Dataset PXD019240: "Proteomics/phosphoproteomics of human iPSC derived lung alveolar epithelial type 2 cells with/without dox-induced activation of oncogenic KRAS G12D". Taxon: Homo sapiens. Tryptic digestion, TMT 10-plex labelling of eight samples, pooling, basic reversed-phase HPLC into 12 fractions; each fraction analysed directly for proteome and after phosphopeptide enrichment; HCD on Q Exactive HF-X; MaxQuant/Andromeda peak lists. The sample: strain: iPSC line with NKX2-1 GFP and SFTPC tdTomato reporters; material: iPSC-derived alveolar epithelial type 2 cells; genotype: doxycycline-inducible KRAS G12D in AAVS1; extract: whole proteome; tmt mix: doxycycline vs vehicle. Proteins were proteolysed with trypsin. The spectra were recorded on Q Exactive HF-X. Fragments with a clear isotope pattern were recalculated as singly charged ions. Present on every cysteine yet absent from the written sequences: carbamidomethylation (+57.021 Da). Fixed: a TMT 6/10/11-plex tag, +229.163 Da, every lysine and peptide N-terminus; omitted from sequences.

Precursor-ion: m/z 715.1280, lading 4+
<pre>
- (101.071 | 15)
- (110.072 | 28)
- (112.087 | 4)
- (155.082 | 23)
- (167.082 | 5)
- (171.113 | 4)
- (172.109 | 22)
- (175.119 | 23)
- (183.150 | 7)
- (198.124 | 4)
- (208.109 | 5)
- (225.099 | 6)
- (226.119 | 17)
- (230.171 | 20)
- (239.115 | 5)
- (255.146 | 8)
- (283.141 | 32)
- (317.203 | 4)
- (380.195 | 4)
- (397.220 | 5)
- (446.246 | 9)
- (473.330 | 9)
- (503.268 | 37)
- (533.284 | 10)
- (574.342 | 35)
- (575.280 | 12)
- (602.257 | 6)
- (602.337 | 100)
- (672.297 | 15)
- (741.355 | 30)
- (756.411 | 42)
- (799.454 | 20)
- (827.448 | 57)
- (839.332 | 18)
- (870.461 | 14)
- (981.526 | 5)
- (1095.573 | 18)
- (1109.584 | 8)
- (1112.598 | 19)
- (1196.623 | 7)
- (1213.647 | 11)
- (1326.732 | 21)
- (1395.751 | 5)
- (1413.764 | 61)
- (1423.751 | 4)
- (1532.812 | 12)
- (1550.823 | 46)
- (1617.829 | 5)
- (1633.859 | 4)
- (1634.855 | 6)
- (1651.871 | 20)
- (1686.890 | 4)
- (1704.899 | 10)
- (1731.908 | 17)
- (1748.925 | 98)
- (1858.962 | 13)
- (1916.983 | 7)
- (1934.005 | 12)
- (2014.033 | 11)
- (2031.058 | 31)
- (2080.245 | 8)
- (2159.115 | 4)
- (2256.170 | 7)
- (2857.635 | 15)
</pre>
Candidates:
- SEGVPGAPGQPTHSLTPQPTRPFNR | 99%
Calculated monoisotopic mass: 2856.4834 Da
Intensity explained: 83%
Backbone bonds with an ion: 18 of 24
Neutral mass: 2856.483 Da
Identified fragments:
<pre>
- (101.071 | 15) = imm(Q)
- (110.072 | 28) = imm(H)
- (112.087 | 4) = imm(R-NH3)
- (155.082 | 23) = int PG
- (167.082 | 5) = ?
- (171.113 | 4) = ?
- (172.109 | 22) = ?
- (175.119 | 23) = y1
- (183.150 | 7) = ?
- (198.124 | 4) = int QP-CO
- (208.109 | 5) = ?
- (225.099 | 6) = int HS
- (226.119 | 17) = int QP
- (230.171 | 20) = tag ion
- (239.115 | 5) = int TH
- (255.146 | 8) = ?
- (283.141 | 32) = int PGQ
- (317.203 | 4) = b1
- (380.195 | 4) = int PGQP
- (397.220 | 5) = ?
- (446.246 | 9) = b2
- (473.330 | 9) = ?
- (503.268 | 37) = b3
- (533.284 | 10) = y4
- (574.342 | 35) = a4
- (575.280 | 12) = ?
- (602.257 | 6) = ?
- (602.337 | 100) = b4
- (672.297 | 15) = ?
- (741.355 | 30) = ?
- (756.411 | 42) = b6
- (799.454 | 20) = a7
- (827.448 | 57) = b7
- (839.332 | 18) = ?
- (870.461 | 14) = y7-NH3
- (981.526 | 5) = b9
- (1095.573 | 18) = y9-NH3
- (1109.584 | 8) = b10
- (1112.598 | 19) = y9
- (1196.623 | 7) = y10-NH3
- (1213.647 | 11) = y10
- (1326.732 | 21) = y11
- (1395.751 | 5) = y12-H2O
- (1413.764 | 61) = y12
- (1423.751 | 4) = ?
- (1532.812 | 12) = y13-H2O
- (1550.823 | 46) = y13
- (1617.829 | 5) = ?
- (1633.859 | 4) = y14-H2O
- (1634.855 | 6) = y14-NH3
- (1651.871 | 20) = y14
- (1686.890 | 4) = ?
- (1704.899 | 10) = ?
- (1731.908 | 17) = y15-NH3
- (1748.925 | 98) = y15
- (1858.962 | 13) = y16-H2O
- (1916.983 | 7) = y17-NH3
- (1934.005 | 12) = y17
- (2014.033 | 11) = y18-NH3
- (2031.058 | 31) = y18
- (2080.245 | 8) = ?
- (2159.115 | 4) = y20
- (2256.170 | 7) = y21
- (2857.635 | 15) = ?
</pre>